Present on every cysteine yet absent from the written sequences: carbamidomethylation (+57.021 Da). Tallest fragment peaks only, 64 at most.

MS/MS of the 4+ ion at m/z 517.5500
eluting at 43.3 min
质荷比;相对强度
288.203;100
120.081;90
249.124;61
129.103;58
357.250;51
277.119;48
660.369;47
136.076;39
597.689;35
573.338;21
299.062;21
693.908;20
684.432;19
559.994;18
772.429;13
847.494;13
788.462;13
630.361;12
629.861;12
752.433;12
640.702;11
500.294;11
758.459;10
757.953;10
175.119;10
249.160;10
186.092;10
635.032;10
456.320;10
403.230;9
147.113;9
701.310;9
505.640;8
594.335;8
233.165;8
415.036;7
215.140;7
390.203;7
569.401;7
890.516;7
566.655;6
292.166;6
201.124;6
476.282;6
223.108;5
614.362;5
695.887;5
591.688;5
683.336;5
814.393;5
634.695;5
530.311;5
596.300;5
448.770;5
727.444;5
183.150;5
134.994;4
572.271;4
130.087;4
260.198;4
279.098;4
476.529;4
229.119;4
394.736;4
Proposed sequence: FELYKKAQASLKSGLDLR 90%
Modified residues: none
Molecular formula: C94H155N25O27
Calculated mass: 2066.1524 Da
Precursor error: +8.9 ppm
Intensity explained: 61%
Backbone bonds with an ion: 13 of 17
Taxon: Homo sapiens
Precursor neutral mass: 2066.171 Da
Stretches of unproven order: A7-Q8, A9-L11, G14-L15
Peaks accounted for: 175.119 y1+, 288.203 y2+, 403.230 y3+, 573.338 y5+, 660.369 y6+, 788.462 y7+, 394.736 y7++, 530.311 y10++, 629.861 y12++, 693.908 y13++, 757.953 y14++, 505.640 y14+++, 559.994 y15+++, 597.689 y16+++, 640.702 y17+++, 277.119 b2+, 390.203 b3+, 695.887 b12-NH3++, 249.124 a2+, 201.124 int SL, 229.119 int LD, 292.166 int YK, 120.081 immonium F, 136.076 immonium Y, 630.361 y12++ M+1, 758.459 y14++ M+1

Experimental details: The sample derives from Homo sapiens. Proteins were cut into peptides with trypsin. Fragmentation method: HCD.